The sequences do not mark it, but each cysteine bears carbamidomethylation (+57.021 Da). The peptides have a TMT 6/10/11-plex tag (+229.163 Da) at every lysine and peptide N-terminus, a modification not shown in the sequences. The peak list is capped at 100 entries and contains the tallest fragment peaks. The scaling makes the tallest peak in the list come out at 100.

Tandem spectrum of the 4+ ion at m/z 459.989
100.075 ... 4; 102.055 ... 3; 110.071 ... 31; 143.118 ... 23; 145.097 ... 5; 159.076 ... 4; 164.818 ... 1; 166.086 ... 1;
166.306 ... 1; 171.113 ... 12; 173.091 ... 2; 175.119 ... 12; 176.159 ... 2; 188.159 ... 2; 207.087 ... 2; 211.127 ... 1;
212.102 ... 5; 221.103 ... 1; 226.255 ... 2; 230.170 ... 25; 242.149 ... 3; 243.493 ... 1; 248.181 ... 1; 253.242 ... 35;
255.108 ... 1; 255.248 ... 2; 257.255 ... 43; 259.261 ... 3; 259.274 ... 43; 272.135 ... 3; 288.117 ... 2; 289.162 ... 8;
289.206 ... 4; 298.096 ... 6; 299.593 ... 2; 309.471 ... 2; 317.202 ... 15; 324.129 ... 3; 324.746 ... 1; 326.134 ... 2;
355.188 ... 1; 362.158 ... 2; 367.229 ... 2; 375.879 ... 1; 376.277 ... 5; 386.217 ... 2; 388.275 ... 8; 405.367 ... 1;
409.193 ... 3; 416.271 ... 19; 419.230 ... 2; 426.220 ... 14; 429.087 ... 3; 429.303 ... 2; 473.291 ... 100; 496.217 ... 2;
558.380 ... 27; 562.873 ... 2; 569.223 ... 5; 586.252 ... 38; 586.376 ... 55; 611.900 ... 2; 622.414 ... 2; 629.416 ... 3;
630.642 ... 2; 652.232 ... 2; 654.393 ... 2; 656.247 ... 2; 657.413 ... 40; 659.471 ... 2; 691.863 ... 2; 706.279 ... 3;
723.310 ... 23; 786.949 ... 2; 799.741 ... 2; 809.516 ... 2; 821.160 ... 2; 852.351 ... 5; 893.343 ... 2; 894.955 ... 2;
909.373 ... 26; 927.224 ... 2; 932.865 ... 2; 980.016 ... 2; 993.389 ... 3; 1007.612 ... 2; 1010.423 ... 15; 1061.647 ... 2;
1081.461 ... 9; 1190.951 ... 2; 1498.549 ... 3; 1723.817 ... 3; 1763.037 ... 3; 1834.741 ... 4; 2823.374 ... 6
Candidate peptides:
  SVGIAVATGEHCHNR 0.99
Modified residues: only the fixed ones
Molecular formula: C73[13C]4H126N25[15N]O24S
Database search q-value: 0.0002
Taxon: Mytilus galloprovincialis
Stretches of unproven order: none
Fragment assignments: 473.291 (b3); 586.376 (b4); 657.413 (b5); 586.252 (y4); 110.071 (immonium H); 558.380 (a4); 909.373 (y7); 230.170 (whole tag); 723.310 (y5); 143.118 (int GI-CO); 416.271 (b2); 317.202 (b1); 1010.423 (y8); 426.220 (y3); 175.119 (y1); 171.113 (int GI); 1081.461 (y9); 289.162 (y2); 388.275 (a2); 298.096 (int HC); 145.097 (int AT-CO); 852.351 (y6); 569.223 (y4-NH3); 159.076 (int TG); 289.206 (a1); 706.279 (y5-NH3); 272.135 (y2-NH3); 409.193 (y3-NH3); 242.149 (int GIA); 324.129 (int GEH); 102.055 (immonium E); 629.416 (a5); 993.389 (y8-NH3); 173.091 (int AT); 362.158 (y5²⁺); 288.117 (int TGE)

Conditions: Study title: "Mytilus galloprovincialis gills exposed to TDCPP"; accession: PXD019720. Sample species: Mytilus galloprovincialis. Sample details: run type: fraction series; material: gills; mixed conditions: control, solvent control (acetone) and TDCPP 10 µg/L at 7 and 28 days; extract: high pH reversed-phase peptide fraction; fraction: fraction 7. Cleavage enzyme: trypsin. Analysis was carried out on LTQ Orbitrap Elite.